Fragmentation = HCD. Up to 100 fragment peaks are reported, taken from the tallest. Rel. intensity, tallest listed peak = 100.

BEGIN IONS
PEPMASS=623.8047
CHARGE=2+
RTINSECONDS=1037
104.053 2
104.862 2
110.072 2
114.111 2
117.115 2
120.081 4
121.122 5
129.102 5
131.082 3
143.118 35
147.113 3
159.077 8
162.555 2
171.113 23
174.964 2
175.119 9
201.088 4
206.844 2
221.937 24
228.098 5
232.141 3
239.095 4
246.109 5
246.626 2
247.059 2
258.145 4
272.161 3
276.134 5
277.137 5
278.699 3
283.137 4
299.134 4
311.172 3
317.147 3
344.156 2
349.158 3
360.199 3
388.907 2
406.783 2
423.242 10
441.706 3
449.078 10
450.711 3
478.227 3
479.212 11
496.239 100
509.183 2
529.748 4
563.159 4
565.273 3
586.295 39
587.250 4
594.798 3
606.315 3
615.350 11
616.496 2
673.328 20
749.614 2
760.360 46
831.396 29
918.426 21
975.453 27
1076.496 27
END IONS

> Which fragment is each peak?
175.119 [y1 +R]; 232.141 [y2 +G]; 360.199 [y3 +Q]; 586.295 [y5 +PE]; 673.328 [y6 +S]; 760.360 [y7 +S]; 831.396 [y8 +A]; 918.426 [y9 +S]; 975.453 [y10 +G]; 1076.496 [y11 +T]; 171.113 [b2 +AV]; 272.161 [b3 +T]; 450.711 [y9-H2O 2+]; 529.748 [y11-H2O 2+]; 311.172 [b4-H2O]; 143.118 [a2]; 131.082 [int(TG-CO)]; 159.077 [int(TG)]; 228.098 [int(TGS-H2O)]; 246.109 [int(TGS)]; 258.145 [int(VTG)]; 317.147 [int(TGSA)]

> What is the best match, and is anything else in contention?
AVTGSASSPEQGR, 99%

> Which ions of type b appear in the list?
b2 and b3.